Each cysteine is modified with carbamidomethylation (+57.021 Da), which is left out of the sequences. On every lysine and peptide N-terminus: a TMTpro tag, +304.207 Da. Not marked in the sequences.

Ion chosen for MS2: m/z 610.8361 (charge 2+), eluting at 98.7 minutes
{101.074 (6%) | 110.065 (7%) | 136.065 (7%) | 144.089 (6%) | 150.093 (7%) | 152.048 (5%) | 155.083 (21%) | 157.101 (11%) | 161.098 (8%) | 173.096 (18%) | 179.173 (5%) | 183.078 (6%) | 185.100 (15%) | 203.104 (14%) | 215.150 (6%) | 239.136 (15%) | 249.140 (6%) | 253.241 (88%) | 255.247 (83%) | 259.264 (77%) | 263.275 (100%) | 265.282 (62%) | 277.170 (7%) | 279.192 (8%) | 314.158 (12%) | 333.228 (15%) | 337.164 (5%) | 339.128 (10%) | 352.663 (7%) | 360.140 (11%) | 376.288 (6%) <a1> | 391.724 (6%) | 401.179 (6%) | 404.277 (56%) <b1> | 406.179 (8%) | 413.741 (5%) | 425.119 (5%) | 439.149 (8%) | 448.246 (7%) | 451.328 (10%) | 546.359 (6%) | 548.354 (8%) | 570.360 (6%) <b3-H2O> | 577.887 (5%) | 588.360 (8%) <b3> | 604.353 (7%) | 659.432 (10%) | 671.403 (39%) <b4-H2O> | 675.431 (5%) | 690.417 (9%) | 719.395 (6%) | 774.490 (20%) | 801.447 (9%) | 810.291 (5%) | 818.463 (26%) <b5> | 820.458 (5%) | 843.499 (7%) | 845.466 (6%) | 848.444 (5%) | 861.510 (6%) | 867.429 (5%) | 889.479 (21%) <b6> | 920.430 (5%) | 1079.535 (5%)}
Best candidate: VPSTEAEAL [very likely]
Modified residues: only the fixed ones
Elemental formula: C47[13C]7H90N10[15N]2O19
Precursor mass error: -3.6 ppm
Bond coverage: 4 of 8
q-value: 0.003
Observed mass: 1219.658 Da

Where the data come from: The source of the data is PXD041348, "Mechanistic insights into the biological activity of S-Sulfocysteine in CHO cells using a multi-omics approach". The sample was sourced from Cricetulus griseus. Experimental condition: run type: fraction series; strain: CHO-K1 GS; material: cells; extract: tryptic peptides, high pH reversed-phase fraction; fraction: fraction 1. Proteins were subjected to digestion with trypsin. Instrument used: timsTOF Pro.